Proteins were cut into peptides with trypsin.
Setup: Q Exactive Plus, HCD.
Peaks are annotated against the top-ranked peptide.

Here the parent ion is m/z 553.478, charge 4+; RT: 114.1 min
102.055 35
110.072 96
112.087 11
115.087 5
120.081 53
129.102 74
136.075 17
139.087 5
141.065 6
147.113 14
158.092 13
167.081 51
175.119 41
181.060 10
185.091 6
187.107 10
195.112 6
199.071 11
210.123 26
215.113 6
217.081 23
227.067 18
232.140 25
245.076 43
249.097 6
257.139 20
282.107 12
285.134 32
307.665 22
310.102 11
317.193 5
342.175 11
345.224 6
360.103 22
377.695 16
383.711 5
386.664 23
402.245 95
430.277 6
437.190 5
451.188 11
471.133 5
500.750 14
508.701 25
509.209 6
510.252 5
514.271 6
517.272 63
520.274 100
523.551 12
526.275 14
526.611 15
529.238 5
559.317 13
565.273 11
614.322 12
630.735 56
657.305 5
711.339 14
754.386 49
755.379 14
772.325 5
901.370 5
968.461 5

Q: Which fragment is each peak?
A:
y1 +R	175.119
y2 +G	232.140
y3 +L	345.224
y4 +G	402.245
y5 +D	517.272
y6 +P	614.322
y6²⁺	307.665
b2 +HF	285.134
b6	772.325
b6²⁺	386.664
b7 +E	901.370
b7²⁺	451.188
b8²⁺ +D	508.701
b10²⁺ +ED	630.735
y1-NH3	158.092
y2-NH3	215.113
y7-H3PO4²⁺	342.175
y8-H3PO4	754.386
y8-H3PO4²⁺	377.695
a2	257.139
int(DE-CO)	217.081
int(DE-H2O)	227.067
int(DE)	245.076
int(DED)	360.103
imm. E	102.055
imm. H	110.072
imm. R-NH3	112.087
imm. F	120.081

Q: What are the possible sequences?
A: HFKDEDEDEDVAS[Phospho]PDGLGR
Assignment confidence: high, 99%

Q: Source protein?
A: Zinc finger and BTB domain-containing protein 7A (ZBTB7A, O95365), residues 537 to 555.